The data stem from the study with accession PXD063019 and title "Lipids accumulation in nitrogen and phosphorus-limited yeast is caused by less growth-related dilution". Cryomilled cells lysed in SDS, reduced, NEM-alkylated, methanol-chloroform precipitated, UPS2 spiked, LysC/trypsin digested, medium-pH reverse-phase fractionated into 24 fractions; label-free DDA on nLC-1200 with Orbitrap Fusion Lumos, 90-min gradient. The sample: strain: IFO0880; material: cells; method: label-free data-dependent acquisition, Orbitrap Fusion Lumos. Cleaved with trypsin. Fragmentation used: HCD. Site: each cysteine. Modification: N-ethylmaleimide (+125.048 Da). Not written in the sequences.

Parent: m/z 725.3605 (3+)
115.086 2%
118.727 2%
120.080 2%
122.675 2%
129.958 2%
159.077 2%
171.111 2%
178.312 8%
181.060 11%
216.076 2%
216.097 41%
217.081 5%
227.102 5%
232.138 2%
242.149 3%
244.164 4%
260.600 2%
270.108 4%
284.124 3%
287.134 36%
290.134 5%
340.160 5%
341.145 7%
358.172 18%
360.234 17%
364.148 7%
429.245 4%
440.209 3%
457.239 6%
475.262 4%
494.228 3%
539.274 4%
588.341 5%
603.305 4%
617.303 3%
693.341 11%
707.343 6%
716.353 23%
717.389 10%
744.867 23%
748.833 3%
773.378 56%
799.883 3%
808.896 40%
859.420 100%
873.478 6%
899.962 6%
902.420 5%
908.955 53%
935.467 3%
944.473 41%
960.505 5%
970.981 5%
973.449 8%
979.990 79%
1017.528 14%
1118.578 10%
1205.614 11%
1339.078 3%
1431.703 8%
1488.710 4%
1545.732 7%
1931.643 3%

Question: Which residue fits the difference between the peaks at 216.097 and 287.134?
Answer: With a residue mass of 71.037, alanine (A) matches the gap of 71.037.

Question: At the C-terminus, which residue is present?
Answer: K = lysine.

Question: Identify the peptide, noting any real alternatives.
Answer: SQAAVTAGGPESTGSGVEIDGRK [very high, 99%]

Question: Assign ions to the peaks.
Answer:
159.077: internal TG
171.111: internal AV
216.097: b2
217.081: internal ES
227.102: internal PE
242.149: internal AAV
270.108: b3-NH3
284.124: internal GPE
287.134: b3
340.160: b4-H2O
341.145: b4-NH3
358.172: b4
360.234: y3
429.245: a5
440.209: b5-NH3
457.239: b5
475.262: y4
588.341: y5
603.305: y12^2
716.353: y14^2
717.389: y6
744.867: y15^2
773.378: y16^2
799.883: y17-H2O^2
808.896: y17^2
859.420: y18^2
873.478: y8
908.955: y19^2
935.467: y20-H2O^2
944.473: y20^2
960.505: y9
970.981: y21-H2O^2
979.990: y21^2
1017.528: y10
1118.578: y11
1205.614: y12
1431.703: y14

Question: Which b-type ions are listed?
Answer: b2, b3, b4 and b5.

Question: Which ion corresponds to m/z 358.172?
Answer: m/z 358.172 represents b4, namely the first 4 residues (SQAA), charge 1+.

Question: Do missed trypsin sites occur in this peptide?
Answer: Yes, 1: after R22.

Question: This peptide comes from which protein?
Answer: BY PROTMAP: gi|472580369|gb|EMS18176.1| single-stranded DNA binding protein [Rhodosporidium toruloides NP11] gi|647402897|emb|CDR49083.1| RHTO0S23e00276g1_1 [Rhodosporidium toruloides] (FGENESH: predicted gene_5.184, A0A0K3CD13, Rhodotorula toruloides), residues 429 to 451 (not unique: other genes encoding it, 1).